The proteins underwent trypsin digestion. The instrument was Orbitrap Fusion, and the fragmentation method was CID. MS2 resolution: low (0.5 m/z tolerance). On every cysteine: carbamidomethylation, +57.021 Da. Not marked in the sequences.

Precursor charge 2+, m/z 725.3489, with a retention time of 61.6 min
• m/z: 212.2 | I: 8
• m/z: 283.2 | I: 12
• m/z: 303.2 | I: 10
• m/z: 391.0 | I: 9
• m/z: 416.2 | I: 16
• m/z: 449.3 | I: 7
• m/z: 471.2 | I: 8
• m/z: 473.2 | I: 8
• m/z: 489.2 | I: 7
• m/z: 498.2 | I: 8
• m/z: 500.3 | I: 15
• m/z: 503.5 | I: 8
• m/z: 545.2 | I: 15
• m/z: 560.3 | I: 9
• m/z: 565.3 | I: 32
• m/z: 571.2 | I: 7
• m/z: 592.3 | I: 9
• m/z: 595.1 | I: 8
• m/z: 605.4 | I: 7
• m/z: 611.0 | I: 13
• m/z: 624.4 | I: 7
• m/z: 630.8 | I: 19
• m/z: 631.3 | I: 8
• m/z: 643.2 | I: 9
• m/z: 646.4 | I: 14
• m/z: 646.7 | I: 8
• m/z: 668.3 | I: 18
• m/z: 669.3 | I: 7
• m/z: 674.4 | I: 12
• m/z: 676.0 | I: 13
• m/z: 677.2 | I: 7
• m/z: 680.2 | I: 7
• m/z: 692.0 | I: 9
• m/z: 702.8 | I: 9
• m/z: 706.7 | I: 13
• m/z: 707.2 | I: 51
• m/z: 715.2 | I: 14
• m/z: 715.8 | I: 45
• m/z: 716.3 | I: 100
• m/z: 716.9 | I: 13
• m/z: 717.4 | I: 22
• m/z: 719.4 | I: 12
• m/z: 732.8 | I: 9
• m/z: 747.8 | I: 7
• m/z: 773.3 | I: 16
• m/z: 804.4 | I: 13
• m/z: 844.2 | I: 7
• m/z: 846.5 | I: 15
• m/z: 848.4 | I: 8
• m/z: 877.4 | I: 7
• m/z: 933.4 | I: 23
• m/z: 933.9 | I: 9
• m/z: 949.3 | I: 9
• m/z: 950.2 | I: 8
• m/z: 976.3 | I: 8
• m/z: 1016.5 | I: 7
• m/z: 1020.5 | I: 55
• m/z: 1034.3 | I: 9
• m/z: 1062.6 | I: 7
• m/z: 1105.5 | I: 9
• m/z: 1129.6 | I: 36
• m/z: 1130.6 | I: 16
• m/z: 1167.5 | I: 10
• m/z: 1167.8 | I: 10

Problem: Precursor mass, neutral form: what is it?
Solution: First m/z − 1.00728, then × 2: 1448.683 Da.

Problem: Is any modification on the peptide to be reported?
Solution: None to report.

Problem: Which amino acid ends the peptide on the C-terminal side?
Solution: The residue is arginine (R).

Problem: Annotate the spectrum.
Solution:
y2 303.2
y3 416.2
y4 545.2
y5 646.4
y6 717.4
y7 846.5
y8 933.4
y9 1020.5
y10 1167.5
y12^2 668.3
b2 212.2
b3 283.2
b8 804.4
b10 1034.3
y11-H2O^2 611.0
b5-NH3 500.3
b10-H2O 1016.5
a5 489.2
a9 877.4
precursor-H2O^2 716.3

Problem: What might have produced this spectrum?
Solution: {"NPAFSSEATELQR": "firm, 99%"}

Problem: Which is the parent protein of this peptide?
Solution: Saposin B-type domain-containing protein (AB1Y20_002731, A0AB34JCL8), residues 122 to 134.

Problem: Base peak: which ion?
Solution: The ion observed at m/z 716.3 is precursor-H2O^2. It represents the whole peptide after loss of water.

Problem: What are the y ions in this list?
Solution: y2, y3, y4, y5, y6, y7, y8, y9, y10 and y12.